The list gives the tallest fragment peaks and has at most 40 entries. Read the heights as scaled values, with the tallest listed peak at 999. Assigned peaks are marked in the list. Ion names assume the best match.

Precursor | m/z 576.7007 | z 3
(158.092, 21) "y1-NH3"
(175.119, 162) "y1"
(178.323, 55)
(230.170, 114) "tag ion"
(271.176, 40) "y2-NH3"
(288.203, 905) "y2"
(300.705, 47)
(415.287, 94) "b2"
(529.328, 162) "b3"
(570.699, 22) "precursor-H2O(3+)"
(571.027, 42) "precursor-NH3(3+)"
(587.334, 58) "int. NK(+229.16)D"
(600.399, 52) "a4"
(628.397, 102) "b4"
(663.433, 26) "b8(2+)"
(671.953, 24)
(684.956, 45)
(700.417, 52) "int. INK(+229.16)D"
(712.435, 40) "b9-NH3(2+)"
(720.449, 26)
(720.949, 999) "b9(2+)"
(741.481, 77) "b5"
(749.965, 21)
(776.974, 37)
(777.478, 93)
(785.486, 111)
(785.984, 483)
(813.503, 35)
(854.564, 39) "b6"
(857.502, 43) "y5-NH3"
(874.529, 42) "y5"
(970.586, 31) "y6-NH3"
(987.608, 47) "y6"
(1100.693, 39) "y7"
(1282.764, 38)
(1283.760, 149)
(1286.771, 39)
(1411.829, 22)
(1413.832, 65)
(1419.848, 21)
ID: GK(+229.16)NVLINK(+229.16)DIR
Certainty: very strong
Modified residues: a TMT 6/10/11-plex tag on K2 and a TMT 6/10/11-plex tag on K8
Explained intensity: 71%
Backbone bonds with an ion: 8 of 10
From protein: Calreticulin (CALR, P27797)
Measured neutral mass: 1727.080 Da
Stretches of unproven order: G1-K2, N7-K8

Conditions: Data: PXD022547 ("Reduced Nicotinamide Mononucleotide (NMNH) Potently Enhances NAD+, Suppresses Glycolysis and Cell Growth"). Source organism: Homo sapiens. Sample conditions: material: cultured cells. Proteolysis: trypsin. The fragmentation method was HCD, and the measurements were made on Orbitrap Fusion Lumos.